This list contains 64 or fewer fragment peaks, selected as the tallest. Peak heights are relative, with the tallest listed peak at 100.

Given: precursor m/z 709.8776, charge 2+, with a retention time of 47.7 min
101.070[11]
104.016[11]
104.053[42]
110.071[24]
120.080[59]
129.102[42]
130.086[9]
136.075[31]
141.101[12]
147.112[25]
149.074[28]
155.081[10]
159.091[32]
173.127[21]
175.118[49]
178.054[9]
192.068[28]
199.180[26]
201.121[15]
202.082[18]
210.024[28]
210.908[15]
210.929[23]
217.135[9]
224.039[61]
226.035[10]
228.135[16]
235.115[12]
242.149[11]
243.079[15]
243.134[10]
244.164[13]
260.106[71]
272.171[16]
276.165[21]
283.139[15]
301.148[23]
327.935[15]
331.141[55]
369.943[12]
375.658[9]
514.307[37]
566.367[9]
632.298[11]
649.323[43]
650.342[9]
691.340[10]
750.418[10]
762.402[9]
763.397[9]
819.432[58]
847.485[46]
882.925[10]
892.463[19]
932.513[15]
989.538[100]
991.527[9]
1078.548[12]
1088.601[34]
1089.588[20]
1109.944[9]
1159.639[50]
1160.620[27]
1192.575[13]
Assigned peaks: 101.070 (Imm-Q), 104.053 (Imm-M), 120.080 (Imm-F), 175.118 (y1), 228.135 (int AVG), 243.079 (b2-NH3), 260.106 (b2), 276.165 (y2), 331.141 (b3), 632.298 (y5-NH3), 649.323 (y5), 762.402 (y6), 819.432 (y7), 932.513 (y8), 989.538 (y9), 1088.601 (y10), 1159.639 (y11)
Best match: MQAVGLGLPFETR (confidence 0.99)
Modifications: none
Bonds covered: 9 of 12
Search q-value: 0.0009
Stretches of unproven order: M1-Q2, P9-E11

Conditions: Digestion: trypsin. Spectra were acquired on Q Exactive HF.